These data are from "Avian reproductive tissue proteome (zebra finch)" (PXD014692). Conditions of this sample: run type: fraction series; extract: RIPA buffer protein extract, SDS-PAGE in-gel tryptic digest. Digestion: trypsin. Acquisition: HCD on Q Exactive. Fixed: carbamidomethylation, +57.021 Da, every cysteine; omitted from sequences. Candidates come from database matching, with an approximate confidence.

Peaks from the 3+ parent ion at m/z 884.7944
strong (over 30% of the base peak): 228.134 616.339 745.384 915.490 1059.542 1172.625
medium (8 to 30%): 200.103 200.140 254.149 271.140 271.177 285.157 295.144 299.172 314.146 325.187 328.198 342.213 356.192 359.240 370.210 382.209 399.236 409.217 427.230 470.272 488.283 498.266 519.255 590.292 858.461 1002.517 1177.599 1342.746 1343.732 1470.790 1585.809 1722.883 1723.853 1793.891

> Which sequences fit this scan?
* GGLAGAAVYVAHDQGLLGSGIEGAEALR - 99%

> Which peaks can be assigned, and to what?
int AGA 200.103, a3 200.140, b3 228.134, int AGAA 271.140, y2-NH3 271.177, b4 299.172, a5 328.198, y3-NH3 342.213, b5 356.192, y3 359.240, a6 399.236, b6-H2O 409.217, b6 427.230, y4-H2O 470.272, y4 488.283, b7 498.266, y6 616.339, y7 745.384, y8 858.461, y9 915.490, y10 1002.517, y11 1059.542, y12 1172.625, y24++ 1177.599, y14 1342.746, y15 1470.790, y16 1585.809, y17 1722.883, y18 1793.891

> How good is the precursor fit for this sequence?
Calc. m/z 884.7962, error -2.0 ppm.

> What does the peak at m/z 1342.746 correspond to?
The signal at m/z 1342.746 corresponds to y14, namely the last 14 residues (GLLGSGIEGAEALR), charge 1+.